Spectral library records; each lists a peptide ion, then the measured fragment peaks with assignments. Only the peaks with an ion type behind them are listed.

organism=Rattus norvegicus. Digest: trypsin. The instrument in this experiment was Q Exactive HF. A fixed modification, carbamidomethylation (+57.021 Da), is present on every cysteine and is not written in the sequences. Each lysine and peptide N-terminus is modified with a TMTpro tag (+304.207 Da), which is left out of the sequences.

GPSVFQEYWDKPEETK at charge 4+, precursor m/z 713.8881
m/z: 645.3895 Int.: 999 = b4
m/z: 907.5060 Int.: 724 = y5
m/z: 120.0808 Int.: 620 = imm F
m/z: 792.4578 Int.: 495 = b5
m/z: 1049.5594 Int.: 349 = b7
m/z: 1640.9146 Int.: 290 = y8
m/z: 1339.8088 Int.: 278 = y6
m/z: 1454.8361 Int.: 270 = y7
m/z: 546.3210 Int.: 251 = b3
m/z: 136.0757 Int.: 211 = imm Y
m/z: 305.2146 Int.: 202 = whole tag
m/z: 617.3946 Int.: 183 = a4
m/z: 552.3679 Int.: 168 = y2
m/z: 276.1346 Int.: 167 = internal FQ
m/z: 1803.9775 Int.: 165 = y9
m/z: 681.4104 Int.: 161 = y3
m/z: 451.3201 Int.: 157 = y1
m/z: 627.3792 Int.: 152 = b4-H2O
m/z: 734.4165 Int.: 146 = internal WDK
m/z: 159.0917 Int.: 145 = imm W
m/z: 548.3369 Int.: 126 = internal DK
m/z: 920.5168 Int.: 123 = b6
m/z: 1946.0316 Int.: 108 = b11
m/z: 528.3103 Int.: 106 = b3-H2O
m/z: 258.1084 Int.: 95 = internal QE
m/z: 1933.0223 Int.: 87 = y10
m/z: 810.4514 Int.: 83 = y4
m/z: 1212.6223 Int.: 83 = b8
m/z: 362.2361 Int.: 76 = b1
m/z: 897.4790 Int.: 72 = internal YWDK
m/z: 889.4952 Int.: 61 = y5-H2O
m/z: 227.1028 Int.: 58 = internal PE
m/z: 405.1771 Int.: 57 = internal FQE
m/z: 199.1077 Int.: 50 = internal PE-CO
m/z: 764.4631 Int.: 46 = a5
m/z: 1398.7008 Int.: 40 = b9
m/z: 663.3994 Int.: 38 = y3-H2O
m/z: 1622.8999 Int.: 33 = y8-H2O
m/z: 1513.7272 Int.: 32 = b10
m/z: 356.1455 Int.: 32 = internal PEE
m/z: 1021.5622 Int.: 29 = a7
m/z: 2061.0808 Int.: 27 = y11
m/z: 1915.0118 Int.: 27 = y10-H2O
m/z: 518.3263 Int.: 27 = a3
m/z: 1918.0389 Int.: 25 = a11
Assignment confidence: 0.99

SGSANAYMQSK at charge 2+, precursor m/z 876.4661
m/z: 792.4175 Int.: 999 = b6
m/z: 451.3198 Int.: 915 = y1
m/z: 721.3810 Int.: 682 = b5
m/z: 538.3520 Int.: 657 = y2
m/z: 797.4510 Int.: 609 = y4
m/z: 1086.5229 Int.: 598 = b8
m/z: 305.2146 Int.: 595 = whole tag
m/z: 956.4839 Int.: 475 = b7 M+1
m/z: 666.4113 Int.: 473 = y3
m/z: 955.4806 Int.: 470 = b7
m/z: 1214.5822 Int.: 420 = b9
m/z: 927.4832 Int.: 314 = a7
m/z: 1301.6107 Int.: 305 = b10
m/z: 1360.6849 Int.: 305 = y10
m/z: 392.2465 Int.: 291 = b1
m/z: 1031.5540 Int.: 285 = y6
m/z: 961.5162 Int.: 278 = y5 M+1
m/z: 536.2997 Int.: 276 = b3
m/z: 607.3367 Int.: 257 = b4
m/z: 867.9607 Int.: 250 = p-NH3++
m/z: 960.5141 Int.: 231 = y5
m/z: 764.4206 Int.: 157 = a6
m/z: 649.3846 Int.: 83 = y3-NH3
Assignment confidence: 0.99

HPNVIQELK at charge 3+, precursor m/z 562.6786
m/z: 653.3698 Int.: 999 = b3
m/z: 442.2734 Int.: 593 = b1
m/z: 752.4376 Int.: 550 = b4
m/z: 451.3201 Int.: 374 = y1
m/z: 724.4431 Int.: 359 = a4
m/z: 625.3744 Int.: 242 = a3
m/z: 693.4470 Int.: 236 = y3
m/z: 564.4041 Int.: 234 = y2
m/z: 821.5051 Int.: 213 = y4
m/z: 212.1030 Int.: 181 = internal PN
m/z: 804.4792 Int.: 147 = y4-NH3
m/z: 414.2786 Int.: 142 = a1
m/z: 865.5218 Int.: 125 = b5
m/z: 311.1715 Int.: 119 = internal PNV
m/z: 185.1649 Int.: 100 = internal VI-CO
m/z: 305.2145 Int.: 94 = whole tag
m/z: 934.5899 Int.: 85 = y5
m/z: 213.1598 Int.: 75 = internal VI
m/z: 803.4944 Int.: 64 = y4-H2O
m/z: 837.5264 Int.: 47 = a5
m/z: 110.0713 Int.: 46 = imm H
m/z: 675.4360 Int.: 41 = y3-H2O
m/z: 184.1082 Int.: 38 = internal PN-CO
m/z: 565.3466 Int.: 38 = y7-H2O++
m/z: 221.6403 Int.: 30 = b1++
m/z: 258.1085 Int.: 22 = internal QE
m/z: 371.1925 Int.: 21 = internal IQE
m/z: 1122.6222 Int.: 20 = b7
Assignment confidence: 0.99